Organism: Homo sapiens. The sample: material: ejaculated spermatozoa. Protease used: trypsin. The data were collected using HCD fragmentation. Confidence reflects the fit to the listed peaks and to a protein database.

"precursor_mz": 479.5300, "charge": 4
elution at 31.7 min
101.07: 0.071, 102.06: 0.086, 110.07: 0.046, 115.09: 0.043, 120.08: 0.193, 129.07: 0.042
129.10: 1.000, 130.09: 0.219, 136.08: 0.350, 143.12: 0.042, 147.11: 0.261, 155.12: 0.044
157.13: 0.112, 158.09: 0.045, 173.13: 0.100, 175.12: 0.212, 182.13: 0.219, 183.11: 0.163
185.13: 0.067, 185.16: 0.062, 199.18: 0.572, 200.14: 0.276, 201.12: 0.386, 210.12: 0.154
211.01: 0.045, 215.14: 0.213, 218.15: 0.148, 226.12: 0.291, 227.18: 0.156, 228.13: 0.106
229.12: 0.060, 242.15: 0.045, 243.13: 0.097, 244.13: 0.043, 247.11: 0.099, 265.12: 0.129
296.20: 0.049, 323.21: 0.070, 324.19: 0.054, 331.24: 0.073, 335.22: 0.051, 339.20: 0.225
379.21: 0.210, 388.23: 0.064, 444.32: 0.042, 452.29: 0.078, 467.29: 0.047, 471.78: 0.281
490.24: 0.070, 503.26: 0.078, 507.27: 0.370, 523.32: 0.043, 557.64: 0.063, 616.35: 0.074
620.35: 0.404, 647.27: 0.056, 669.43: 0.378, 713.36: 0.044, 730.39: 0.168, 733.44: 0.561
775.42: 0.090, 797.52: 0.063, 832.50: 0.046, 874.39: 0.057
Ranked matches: {"LLEYDKENIKPQILAK": "probable"}
Mods: none; Formula: C88H147N21O26; Protein match: Dynein axonemal heavy chain 6 (DNAH6, Q9C0G6); Protein's organism: Homo sapiens; Observed mass: 1914.091 Da; Residues whose order the peaks leave open: E3-I9, P11-Q12
Marked peaks:
147.11,y1+
218.15,y2+
331.24,y3+
444.32,y4+
669.43,y6+
335.22,y6++
797.52,y7+
227.18,b2+
129.10,y1-H2O+
130.09,y1-NH3+
200.14,y2-H2O+
201.12,y2-NH3+
199.18,a2+
339.20,int PQI
452.29,int PQIL
467.29,int IKPQ
523.32,int PQILA
101.07,Q immonium
102.06,E immonium
136.08,Y immonium